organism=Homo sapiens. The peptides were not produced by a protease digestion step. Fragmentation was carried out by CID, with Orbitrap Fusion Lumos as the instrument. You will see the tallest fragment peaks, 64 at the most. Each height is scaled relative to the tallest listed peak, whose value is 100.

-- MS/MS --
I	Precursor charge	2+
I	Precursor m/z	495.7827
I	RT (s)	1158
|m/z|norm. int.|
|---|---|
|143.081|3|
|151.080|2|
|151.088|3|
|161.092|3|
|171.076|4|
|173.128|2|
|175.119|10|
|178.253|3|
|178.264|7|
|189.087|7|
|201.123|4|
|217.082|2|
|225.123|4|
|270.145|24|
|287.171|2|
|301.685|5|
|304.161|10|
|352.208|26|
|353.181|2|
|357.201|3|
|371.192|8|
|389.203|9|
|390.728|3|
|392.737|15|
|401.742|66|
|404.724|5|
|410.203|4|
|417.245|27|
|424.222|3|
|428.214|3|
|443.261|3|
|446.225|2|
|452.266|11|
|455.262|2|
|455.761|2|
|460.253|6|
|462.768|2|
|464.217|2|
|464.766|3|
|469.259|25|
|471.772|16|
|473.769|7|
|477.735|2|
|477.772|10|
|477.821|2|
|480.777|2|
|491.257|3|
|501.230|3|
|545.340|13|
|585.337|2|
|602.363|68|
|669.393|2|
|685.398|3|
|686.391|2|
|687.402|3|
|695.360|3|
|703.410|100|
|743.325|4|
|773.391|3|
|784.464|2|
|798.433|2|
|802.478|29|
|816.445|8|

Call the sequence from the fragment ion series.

Converting the precursor at m/z 495.7827 (2+) to neutral mass gives 989.551 Da.

We read the y series from the C-terminus, starting from water plus a proton (19.018):
y1 175.119: +156.101 = R
y2 304.161: +129.042 = E
y3 417.245: +113.084 = L/I
y4 545.340: +128.095 = K
y5 602.363: +57.023 = G
y6 703.410: +101.047 = T
y7 802.478: +99.068 = V
MH+ minus the last y ion: 188.08 = tentatively G + M, or S + T, order unknown

b series from the N-terminal end, starting value H+ (1.007):
b2 189.087: +188.080 = tentatively G + M, or S + T, order unknown
b4 389.203: +200.116 = tentatively L/I + S, or T + V, order unknown
b5 446.225: +57.022 = G
b7 687.402: +241.177 = tentatively K + L/I, order unknown
b8 816.445: +129.043 = E
Remaining mass between the last b ion and MH+ - H2O: 156.10 = R

Result: (188.080 Da)VTGKLER, incomplete where a mass is shown. Each L may be isoleucine.

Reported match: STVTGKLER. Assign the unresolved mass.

The gap of 188.080 is ST, calculated 188.080.
Calculated mass 989.551 Da; observed 989.551 Da.

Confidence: 99%
Peak annotations:
161.09 → a2
171.08 → b2-H2O
173.13 → int. TV-CO
175.12 → y1
189.09 → b2
201.12 → int. TV
270.15 → b3-H2O
287.17 → int. TGK
301.69 → y5++
304.16 → y2
352.21 → y6++
371.19 → b4-H2O
389.20 → b4
392.74 → y7-H2O++
401.74 → y7++
417.25 → y3
428.21 → b5-H2O
443.26 → y8-H2O++
446.23 → b5
452.27 → y8++
545.34 → y4
585.34 → y5-NH3
602.36 → y5
669.39 → b7-H2O
685.40 → y6-H2O
687.40 → b7
703.41 → y6
784.46 → y7-H2O
798.43 → b8-H2O
802.48 → y7
816.45 → b8